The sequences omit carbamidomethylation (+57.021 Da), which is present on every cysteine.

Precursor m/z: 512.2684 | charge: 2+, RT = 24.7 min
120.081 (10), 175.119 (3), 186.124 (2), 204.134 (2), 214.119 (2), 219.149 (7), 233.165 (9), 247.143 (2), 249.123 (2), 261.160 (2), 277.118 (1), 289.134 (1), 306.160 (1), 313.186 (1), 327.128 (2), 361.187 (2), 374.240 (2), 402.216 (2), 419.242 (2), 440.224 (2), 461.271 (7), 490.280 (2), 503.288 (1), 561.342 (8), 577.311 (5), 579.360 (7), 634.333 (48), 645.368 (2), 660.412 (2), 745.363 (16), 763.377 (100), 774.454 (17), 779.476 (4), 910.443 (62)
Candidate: IFEGSALMR - firm, 99%
Calculated monoisotopic mass: 1022.5219 Da | Error: +0.3 ppm | Explained intensity: 78% | Bonds covered: 8 of 8 | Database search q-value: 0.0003
Identified fragments: y7 763.377 | y8 910.443 | y6 634.333 | y7-18 745.363 | imm. F 120.081 | a2 233.165 | y5 577.311 | y1 175.119 | b2 261.160 | y3 419.242 | int(FE-28) 249.123 | y4 490.280 | y3-17 402.216 | y2-17 289.134 | int(FE) 277.118 | y2 306.160

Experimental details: Species of origin: Polytomella sp. SAG 198.80. Enzymatic digestion was performed using trypsin. Run on Q Exactive HF.